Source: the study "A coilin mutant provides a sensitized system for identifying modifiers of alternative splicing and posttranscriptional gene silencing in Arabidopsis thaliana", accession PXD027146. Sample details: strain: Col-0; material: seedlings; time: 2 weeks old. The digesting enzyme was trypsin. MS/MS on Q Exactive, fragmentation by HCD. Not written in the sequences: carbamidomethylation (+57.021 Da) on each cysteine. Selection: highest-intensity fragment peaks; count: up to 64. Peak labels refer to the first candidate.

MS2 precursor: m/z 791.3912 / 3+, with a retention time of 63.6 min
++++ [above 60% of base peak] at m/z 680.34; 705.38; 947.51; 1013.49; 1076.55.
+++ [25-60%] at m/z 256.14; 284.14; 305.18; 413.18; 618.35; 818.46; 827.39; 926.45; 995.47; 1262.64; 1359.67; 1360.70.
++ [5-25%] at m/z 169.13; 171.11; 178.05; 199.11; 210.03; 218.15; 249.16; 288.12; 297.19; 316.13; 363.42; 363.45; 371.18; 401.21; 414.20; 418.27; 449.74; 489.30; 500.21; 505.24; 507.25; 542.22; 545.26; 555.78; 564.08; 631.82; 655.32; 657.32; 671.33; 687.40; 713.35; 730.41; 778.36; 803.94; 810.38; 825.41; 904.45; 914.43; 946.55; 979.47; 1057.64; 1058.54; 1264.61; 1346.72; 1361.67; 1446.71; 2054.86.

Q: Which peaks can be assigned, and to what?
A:
- 171.11: a2
- 199.11: b2
- 218.15: y2
- 256.14: int(PW-CO)
- 284.14: int(PW)
- 288.12: int(SEA)
- 297.19: int(PAK)
- 305.18: y3
- 316.13: int(WE)
- 401.21: int(LSEA)
- 414.20: b8 2+
- 418.27: y4
- 489.30: y5
- 500.21: int(SPWE)
- 507.25: b10 2+
- 555.78: b11 2+
- 618.35: y6
- 631.82: y11 2+
- 680.34: y12 2+
- 705.38: y7
- 818.46: y8
- 827.39: b8
- 926.45: b9
- 947.51: y9
- 995.47: b10-H2O
- 1013.49: b10
- 1058.54: y10-H2O
- 1076.55: y10
- 1262.64: y11
- 1359.67: y12
- 1446.71: y13

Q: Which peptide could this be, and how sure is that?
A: TPAKENGEVSPWEELSEALSAK (near certain)

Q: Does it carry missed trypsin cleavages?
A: 1, namely after K4.

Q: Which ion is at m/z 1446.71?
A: At m/z 1446.71: y13, corresponding to the last 13 residues (SPWEELSEALSAK), charge 1+.

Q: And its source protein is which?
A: Coilin (COIL, Q8RWK8), residues 542 to 563.